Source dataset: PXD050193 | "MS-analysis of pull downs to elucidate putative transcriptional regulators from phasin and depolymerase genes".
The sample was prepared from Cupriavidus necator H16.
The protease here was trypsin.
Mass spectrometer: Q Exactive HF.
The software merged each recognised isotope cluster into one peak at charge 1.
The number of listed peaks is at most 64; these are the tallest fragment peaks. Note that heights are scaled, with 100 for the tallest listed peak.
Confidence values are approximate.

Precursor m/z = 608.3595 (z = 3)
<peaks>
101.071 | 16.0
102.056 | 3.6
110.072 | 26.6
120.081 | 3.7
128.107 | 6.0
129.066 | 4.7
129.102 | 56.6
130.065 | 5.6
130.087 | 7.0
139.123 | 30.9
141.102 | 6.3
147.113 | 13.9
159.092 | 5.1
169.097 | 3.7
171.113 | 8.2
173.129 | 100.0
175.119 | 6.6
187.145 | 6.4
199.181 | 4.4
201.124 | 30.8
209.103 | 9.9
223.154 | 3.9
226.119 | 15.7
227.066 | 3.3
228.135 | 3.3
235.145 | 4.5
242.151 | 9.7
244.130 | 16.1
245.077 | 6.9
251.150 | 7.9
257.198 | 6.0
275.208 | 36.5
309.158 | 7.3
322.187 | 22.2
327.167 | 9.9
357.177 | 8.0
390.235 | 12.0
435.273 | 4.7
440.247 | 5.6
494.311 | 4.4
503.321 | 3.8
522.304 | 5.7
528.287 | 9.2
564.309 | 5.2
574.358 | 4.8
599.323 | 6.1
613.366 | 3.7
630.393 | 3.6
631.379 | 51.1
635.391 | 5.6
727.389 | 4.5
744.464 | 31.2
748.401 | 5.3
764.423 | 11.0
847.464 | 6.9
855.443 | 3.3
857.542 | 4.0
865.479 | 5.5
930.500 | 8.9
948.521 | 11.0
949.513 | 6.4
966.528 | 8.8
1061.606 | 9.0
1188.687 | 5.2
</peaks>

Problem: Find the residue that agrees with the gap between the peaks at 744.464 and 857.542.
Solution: Gap of 113.078 observed, consistent with residue mass 113.084 for leucine or isoleucine (L/I).

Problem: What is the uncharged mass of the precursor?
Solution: 1822.057 Da, found by subtracting 1.00728 from the m/z and multiplying the difference by 3.

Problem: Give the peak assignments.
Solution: 173.129 a2, 129.102 y1-18, 631.379 y6, 275.208 y2, 744.464 y7, 201.124 b2, 110.072 Imm-H, 322.187 internal-LAH, 244.130 internal-N[Deamidated]K, 101.071 internal-GA-28, 147.113 y1, 390.235 y3, 948.521 b9-18, 209.103 internal-AH, 242.151 internal-IGA, 1061.606 b10-18, 966.528 b9, 171.113 internal-IG, 357.177 internal-GALN[Deamidated], 251.150 internal-HL, 130.087 y1-17, 847.464 b8-18, 257.198 y2-18, 522.304 b5, 635.391 b6, 865.479 b8, 1188.687 y11, 574.358 y5, 129.066 internal-GA, 435.273 internal-LAHL, 494.311 a5, 857.542 y8, 223.154 internal-HL-28, 503.321 y4, 102.056 Imm-E

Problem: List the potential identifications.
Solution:
  TVLAHLETTIIGALN[Deamidated]KK (confidence 0.99)

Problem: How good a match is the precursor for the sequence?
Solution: Using the theoretical m/z of 608.3594, one obtains an error of +0.1 ppm.

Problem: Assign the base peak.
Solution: The ion observed at m/z 173.129 is a2. It represents the first 2 residues (TV), charge 1+, minus CO.